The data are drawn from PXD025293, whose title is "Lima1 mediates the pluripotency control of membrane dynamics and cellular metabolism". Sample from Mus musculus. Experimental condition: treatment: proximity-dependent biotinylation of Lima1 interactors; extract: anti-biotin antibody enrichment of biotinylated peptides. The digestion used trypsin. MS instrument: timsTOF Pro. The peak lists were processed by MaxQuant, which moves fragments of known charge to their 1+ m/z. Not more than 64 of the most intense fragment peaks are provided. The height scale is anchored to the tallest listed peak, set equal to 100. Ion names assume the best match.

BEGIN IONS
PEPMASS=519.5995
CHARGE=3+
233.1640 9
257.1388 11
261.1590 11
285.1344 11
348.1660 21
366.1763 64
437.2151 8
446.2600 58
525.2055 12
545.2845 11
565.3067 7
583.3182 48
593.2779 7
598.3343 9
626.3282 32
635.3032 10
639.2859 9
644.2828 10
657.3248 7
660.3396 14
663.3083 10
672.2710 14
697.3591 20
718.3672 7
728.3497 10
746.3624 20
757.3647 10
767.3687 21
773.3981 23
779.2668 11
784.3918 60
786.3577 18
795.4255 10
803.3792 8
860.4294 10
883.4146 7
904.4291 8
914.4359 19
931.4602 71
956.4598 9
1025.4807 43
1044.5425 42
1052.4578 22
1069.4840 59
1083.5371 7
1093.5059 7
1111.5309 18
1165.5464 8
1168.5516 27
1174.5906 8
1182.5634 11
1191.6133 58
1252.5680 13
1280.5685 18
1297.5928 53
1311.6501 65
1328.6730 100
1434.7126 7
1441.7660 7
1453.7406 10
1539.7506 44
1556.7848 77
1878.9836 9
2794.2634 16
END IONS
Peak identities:
233.1640 → int(FL-CO)
257.1388 → int(HF-CO)
261.1590 → int(FL)
285.1344 → int(HF)
348.1660 → b3-H2O
366.1763 → b3
437.2151 → int(HGEI)
446.2600 → y4
545.2845 → int(HFLF)
565.3067 → y5-H2O
583.3182 → y5
598.3343 → a5
626.3282 → b5
697.3591 → y6
767.3687 → y7-NH3
773.3981 → b6
784.3918 → y7
860.4294 → b7
914.4359 → y8-NH3
931.4602 → y8
956.4598 → b8-H2O
1044.5425 → y9
1083.5371 → a9
1111.5309 → b9
1168.5516 → b10
1174.5906 → y10-NH3
1191.6133 → y10
1280.5685 → b11-NH3
1297.5928 → b11
1311.6501 → y11-NH3
1328.6730 → y11
1441.7660 → y12
1556.7848 → p
Hits:
1) DLHFLFSNHGEIK, confident, 99%
Modified residues: none | Elemental formula: C72H105N19O20 | Calculated monoisotopic mass: 1555.7783 Da | Precursor mass error: -1.1 ppm | Explained intensity: 69% | Bond coverage: 11 of 12 | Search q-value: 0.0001 | From protein: Lupus La protein homolog (Ssb, P32067) | Position in protein: 247-259 | Observed mass: 1555.777 Da